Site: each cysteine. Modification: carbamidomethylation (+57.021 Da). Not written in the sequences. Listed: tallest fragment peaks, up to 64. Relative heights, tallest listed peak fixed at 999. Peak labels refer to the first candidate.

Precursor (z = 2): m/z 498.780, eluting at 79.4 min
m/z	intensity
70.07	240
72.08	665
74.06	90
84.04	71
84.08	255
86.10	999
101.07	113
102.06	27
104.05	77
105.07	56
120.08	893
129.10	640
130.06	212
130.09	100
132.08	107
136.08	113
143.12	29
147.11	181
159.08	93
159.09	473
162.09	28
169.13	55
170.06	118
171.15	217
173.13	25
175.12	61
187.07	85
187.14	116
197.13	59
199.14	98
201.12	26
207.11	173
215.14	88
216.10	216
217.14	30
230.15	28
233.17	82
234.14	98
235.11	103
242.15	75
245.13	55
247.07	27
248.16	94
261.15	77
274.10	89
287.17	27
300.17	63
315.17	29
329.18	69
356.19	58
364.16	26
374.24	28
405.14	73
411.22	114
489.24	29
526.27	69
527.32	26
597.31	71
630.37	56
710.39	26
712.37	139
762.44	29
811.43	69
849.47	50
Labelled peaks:
147.11: y1 +K
261.15: y2 +N
374.24: y3 +L
762.44: y6 +FLQ
849.47: y7 +S
235.11: b2 +FS
129.10: y1-H2O
130.09: y1-NH3
364.16: b3-H2O
207.11: a2
84.04: imm Q-NH3
84.08: imm K-NH3
86.10: imm L/I
101.07: imm Q
120.08: imm F
Ranking:
- FSFLQLNK (confidence 98%)
Chemical formula: C48H73N11O12
Matched intensity: 43%
Bonds covered: 5 of 7

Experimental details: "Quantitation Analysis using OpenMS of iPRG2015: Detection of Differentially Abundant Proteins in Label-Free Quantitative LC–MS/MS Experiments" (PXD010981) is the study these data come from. Material from Saccharomyces cerevisiae was analysed. Yeast tryptic digest (200 ng) spiked with six protein digests; reduced, iodoacetamide-alkylated, trypsin digested; 110 min C18 nanoLC gradient on Easy-nLC 1000; Q Exactive DDA top-10 HCD, profile mode. Experimental condition: strain: S288c (ATCC 204508); material: tryptic digest of whole cells with spiked-in protein digests; spike-in mixture: sample 1. Digestion enzyme: trypsin. Acquired on Q Exactive with HCD.